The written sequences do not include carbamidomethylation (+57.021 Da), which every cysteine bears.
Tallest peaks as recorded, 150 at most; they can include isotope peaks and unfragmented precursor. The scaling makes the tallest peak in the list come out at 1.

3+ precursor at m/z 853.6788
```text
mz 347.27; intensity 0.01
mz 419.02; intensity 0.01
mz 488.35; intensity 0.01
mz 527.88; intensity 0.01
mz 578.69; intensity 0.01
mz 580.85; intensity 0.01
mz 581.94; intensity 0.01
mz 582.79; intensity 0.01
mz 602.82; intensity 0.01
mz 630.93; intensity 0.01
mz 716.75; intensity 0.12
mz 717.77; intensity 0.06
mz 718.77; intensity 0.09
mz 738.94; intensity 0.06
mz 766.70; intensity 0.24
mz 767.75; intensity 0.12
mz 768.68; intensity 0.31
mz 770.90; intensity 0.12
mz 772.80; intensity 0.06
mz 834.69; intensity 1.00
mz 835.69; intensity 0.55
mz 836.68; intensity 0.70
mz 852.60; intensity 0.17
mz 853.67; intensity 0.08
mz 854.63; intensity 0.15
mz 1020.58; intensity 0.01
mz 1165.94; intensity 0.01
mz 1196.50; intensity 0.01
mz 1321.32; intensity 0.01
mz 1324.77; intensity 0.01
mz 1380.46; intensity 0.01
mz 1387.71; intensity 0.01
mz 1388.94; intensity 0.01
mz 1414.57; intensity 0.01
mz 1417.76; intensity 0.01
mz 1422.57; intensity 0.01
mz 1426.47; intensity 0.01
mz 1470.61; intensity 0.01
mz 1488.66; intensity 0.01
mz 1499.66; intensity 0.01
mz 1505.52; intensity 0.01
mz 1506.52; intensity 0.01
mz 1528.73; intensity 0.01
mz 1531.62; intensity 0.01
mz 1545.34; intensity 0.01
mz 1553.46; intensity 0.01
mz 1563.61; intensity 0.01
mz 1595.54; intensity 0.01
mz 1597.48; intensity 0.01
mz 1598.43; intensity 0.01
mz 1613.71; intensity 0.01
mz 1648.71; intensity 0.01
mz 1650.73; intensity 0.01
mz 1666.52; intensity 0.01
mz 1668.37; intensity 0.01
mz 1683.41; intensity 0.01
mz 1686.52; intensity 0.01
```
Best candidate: REGCEEMRDVCISTDDDCSPK (0.60) or something unlisted (0.40)
Neutral mass: 2558.015 Da
Fragment annotation: b19-H2O+++ 766.70, b12++ 768.68, b19+++ 772.80, y14++ 834.69, y7 836.68

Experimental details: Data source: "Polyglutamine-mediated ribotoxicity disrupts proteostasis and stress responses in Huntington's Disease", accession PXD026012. The study's record names Homo sapiens and Mus musculus. The digesting enzyme was trypsin. Fragment masses are of low resolution, good to about 0.5 m/z.